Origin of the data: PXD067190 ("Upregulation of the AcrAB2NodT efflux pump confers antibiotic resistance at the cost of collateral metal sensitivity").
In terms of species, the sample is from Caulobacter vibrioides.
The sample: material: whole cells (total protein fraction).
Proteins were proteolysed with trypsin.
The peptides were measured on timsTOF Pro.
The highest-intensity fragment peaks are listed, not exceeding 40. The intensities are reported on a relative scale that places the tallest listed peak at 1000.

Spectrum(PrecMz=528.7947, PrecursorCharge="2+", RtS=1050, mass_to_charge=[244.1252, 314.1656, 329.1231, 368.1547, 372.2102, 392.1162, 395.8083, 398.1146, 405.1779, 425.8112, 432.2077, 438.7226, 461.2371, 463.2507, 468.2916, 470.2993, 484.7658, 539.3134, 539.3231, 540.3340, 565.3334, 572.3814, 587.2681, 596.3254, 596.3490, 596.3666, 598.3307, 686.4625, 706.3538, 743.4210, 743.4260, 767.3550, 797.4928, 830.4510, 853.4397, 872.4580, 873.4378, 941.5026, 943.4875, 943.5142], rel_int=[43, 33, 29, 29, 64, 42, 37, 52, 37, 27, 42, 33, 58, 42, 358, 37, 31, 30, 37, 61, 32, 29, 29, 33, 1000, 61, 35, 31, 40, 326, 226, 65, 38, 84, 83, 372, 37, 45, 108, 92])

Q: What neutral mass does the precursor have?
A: Taking the proton mass 1.00728 off the m/z and then multiplying by 2 gives 1055.575 Da.

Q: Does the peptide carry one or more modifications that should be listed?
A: Nope.

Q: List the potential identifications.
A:
  LAEFGAPVPR 0.99

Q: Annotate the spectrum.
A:
314.1656,b3
372.2102,y7++
405.1779,internal AEFG
461.2371,b4
463.2507,y9-H2O++
468.2916,y4
539.3231,y5
596.3490,y6
743.4210,y7
872.4580,y8
943.4875,y9